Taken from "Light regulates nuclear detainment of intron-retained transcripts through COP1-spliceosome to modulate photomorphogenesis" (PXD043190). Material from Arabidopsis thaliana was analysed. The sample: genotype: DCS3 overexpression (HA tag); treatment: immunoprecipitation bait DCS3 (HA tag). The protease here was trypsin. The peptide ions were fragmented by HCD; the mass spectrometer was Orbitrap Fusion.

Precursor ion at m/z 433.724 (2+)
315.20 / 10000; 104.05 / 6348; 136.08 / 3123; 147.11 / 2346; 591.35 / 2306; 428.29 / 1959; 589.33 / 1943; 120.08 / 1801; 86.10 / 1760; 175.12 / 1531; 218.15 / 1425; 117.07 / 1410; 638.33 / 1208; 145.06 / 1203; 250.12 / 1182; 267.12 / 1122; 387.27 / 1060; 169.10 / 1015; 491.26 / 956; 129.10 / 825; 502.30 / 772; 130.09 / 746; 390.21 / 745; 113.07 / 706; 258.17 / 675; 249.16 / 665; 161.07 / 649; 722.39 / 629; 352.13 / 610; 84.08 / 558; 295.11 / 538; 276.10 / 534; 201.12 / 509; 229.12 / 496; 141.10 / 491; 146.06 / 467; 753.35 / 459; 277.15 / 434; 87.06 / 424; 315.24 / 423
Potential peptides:
#1 SGMYLPAK 0.99
Formula: C39H63N9O11S
Monoisotopic mass: 865.4368 Da
Intensity explained: 74%
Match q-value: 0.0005
Marked peaks:
84.08	imm(K-NH3)
86.10	imm(L/I)
104.05	imm(M)
117.07	a2
129.10	y1-H2O
130.09	y1-NH3
136.08	imm(Y)
141.10	int PA-CO
145.06	b2
147.11	y1
169.10	int PA
201.12	y2-NH3
218.15	y2
249.16	int YL-CO
267.12	int MY-CO
276.10	b3
277.15	int YL
295.11	int MY
315.20	y3
352.13	int GMY
390.21	y7 2+
428.29	y4
591.35	y5
722.39	y6